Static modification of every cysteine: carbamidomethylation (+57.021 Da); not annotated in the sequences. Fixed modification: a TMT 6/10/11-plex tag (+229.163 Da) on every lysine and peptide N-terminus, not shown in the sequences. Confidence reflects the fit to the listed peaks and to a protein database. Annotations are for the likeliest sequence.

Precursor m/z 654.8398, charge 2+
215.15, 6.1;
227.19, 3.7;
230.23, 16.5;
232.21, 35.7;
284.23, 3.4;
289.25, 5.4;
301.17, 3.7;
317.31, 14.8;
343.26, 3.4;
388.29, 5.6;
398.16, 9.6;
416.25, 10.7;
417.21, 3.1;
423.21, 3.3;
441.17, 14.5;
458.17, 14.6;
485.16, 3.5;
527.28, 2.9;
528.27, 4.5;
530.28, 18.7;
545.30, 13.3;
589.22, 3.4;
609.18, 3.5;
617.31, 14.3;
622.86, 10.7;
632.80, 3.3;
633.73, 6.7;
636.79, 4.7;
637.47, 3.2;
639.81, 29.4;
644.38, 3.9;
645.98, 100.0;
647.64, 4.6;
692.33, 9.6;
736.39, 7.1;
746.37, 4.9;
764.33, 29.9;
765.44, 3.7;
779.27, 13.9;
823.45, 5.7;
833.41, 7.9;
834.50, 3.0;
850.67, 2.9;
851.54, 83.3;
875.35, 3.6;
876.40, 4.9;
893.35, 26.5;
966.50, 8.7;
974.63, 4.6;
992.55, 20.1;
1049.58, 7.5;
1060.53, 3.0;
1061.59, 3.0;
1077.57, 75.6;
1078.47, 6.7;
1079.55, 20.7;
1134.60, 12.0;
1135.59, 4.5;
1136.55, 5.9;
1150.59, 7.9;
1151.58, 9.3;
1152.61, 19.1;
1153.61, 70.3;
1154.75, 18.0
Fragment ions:
- parent-H2O^2, 645.98
- b6, 851.54
- b8, 1077.57
- y2, 232.21
- b5, 764.33
- y8, 893.35
- y9, 992.55
- b3, 530.28
- b1, 317.31
- y4, 458.17
- y4-NH3, 441.17
- b4, 617.31
- y7, 779.27
- y5, 545.30
- b9, 1134.60
- b2, 416.25
- b2-H2O, 398.16
- y6, 692.33
- b6-H2O, 833.41
- a8, 1049.58
- a5, 736.39
- b8+i, 1078.47
- y2-NH3, 215.15
- a6, 823.45
- a2, 388.29
- a1, 289.25
- b5-H2O, 746.37
- y8-NH3, 876.40
- y5-NH3, 528.27
- b9+i, 1135.59
- b5+i, 765.44
- y8-H2O, 875.35
- a4, 589.22
- y3-H2O, 343.26
- b2+i, 417.21
- b8-NH3, 1060.53
- y5-H2O, 527.28
Peptide call: SVNSFSPEGR
Estimated confidence: 99%
Modifications: only the fixed ones; Elemental formula: C53[13C]4H90N15[15N]O19; Explained intensity: 69%; Bonds covered: 8 of 9; From protein: Proteasome subunit alpha type (PAPYR_3593, A0ABQ8US79); Location: 11-20; Protein's organism: Paratrimastix pyriformis; Neutral mass: 1307.665 Da

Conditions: The material is from Paratrimastix pyriformis. Conditions of this sample: material: cells; tmt channels: differential centrifugation subcellular fractions (LOPIT). Proteins were proteolysed with trypsin. Recorded with CID fragmentation (instrument: Orbitrap Fusion). Fragment m/z values are accurate only to about 0.5.